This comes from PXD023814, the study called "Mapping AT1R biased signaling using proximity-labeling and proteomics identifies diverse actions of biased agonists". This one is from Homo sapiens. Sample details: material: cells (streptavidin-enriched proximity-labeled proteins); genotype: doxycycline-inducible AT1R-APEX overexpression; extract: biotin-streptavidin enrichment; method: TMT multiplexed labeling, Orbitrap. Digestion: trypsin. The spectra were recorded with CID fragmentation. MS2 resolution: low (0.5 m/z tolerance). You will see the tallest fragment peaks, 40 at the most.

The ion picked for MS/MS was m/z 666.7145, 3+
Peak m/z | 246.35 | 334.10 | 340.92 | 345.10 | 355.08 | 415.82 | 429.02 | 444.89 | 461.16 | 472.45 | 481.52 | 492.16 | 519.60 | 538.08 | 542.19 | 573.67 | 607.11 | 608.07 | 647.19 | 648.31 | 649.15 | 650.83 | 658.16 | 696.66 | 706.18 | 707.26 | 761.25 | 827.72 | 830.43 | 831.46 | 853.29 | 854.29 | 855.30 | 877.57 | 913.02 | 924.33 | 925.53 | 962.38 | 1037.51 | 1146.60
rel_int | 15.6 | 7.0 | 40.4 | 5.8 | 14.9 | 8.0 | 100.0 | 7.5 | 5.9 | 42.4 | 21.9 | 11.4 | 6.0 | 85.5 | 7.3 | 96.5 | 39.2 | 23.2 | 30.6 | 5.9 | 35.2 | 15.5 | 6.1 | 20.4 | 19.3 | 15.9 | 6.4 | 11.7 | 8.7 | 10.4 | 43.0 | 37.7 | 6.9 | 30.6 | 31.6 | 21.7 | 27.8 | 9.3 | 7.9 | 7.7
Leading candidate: (+229.16)-SAFLLSILAFVDM(+15.99)VAR
Est. probability: 99%
Monoisotopic mass: 1997.1223 Da | Intensity explained: 44% | Cleavages seen: 9 of 15 | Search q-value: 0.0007 | Protein's organism: Homo sapiens | Observed mass: 1997.122 Da
Assignments: {"y3": 345.10, "y4": 492.16, "y9 2+": 519.60, "b8 2+": 538.08, "b9 2+": 573.67, "y5": 607.11, "b10 2+": 647.19, "b4": 648.31, "b11 2+": 696.66, "y6": 706.18, "b5": 761.25, "b13 2+": 827.72, "b6-H2O": 830.43, "y7": 853.29, "y8": 924.33, "y9": 1037.51}